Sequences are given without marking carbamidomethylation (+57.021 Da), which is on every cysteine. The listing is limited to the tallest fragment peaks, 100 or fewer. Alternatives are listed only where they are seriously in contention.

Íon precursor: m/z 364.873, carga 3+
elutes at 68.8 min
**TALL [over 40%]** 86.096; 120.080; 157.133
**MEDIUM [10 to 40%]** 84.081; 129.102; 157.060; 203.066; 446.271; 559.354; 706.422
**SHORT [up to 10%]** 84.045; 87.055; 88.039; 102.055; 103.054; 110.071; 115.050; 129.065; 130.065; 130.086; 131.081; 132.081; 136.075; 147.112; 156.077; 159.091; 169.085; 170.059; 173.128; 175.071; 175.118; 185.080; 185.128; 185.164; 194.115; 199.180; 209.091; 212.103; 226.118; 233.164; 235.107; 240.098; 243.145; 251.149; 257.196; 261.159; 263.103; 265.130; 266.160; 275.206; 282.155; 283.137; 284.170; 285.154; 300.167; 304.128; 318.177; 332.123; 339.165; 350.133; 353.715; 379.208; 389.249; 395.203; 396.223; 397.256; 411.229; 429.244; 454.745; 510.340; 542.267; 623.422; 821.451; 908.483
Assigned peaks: 147.112 y1 +K, 275.206 y2 +K, 389.249 y3 +N, 446.271 y4 +G, 559.354 y5 +L, 706.422 y6 +F, 353.715 y6^2, 821.451 y7 +D, 411.229 y7^2, 908.483 y8 +S, 454.745 y8^2, 185.128 b2 +AL, 129.102 y1-H2O, 130.086 y1-NH3, 257.196 y2-H2O, 429.244 y4-NH3, 157.133 a2, 175.071 int SD-CO, 203.066 int SD, 233.164 int FL-CO, 235.107 int DF-CO, 243.145 int NK, 261.159 int FL, 263.103 int DF, 285.154 int LGN, 300.167 int GNK, 332.123 int SDF-H2O, 350.133 int SDF, 84.081 imm. K-NH3, 86.096 imm. L/I, 87.055 imm. N, 88.039 imm. D, 120.080 imm. F
Rank 1: ALSDFLGNKK - 70%; alternatively ALSDFIGNKK - 30%

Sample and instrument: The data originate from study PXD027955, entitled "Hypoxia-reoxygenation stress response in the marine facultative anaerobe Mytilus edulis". Source species: Mytilus edulis. Experimental condition: material: digestive gland mitochondria; extract: phosphoprotein enrichment; treatment: normoxic control. Cleavage enzyme: trypsin. Spectrometer: Q Exactive.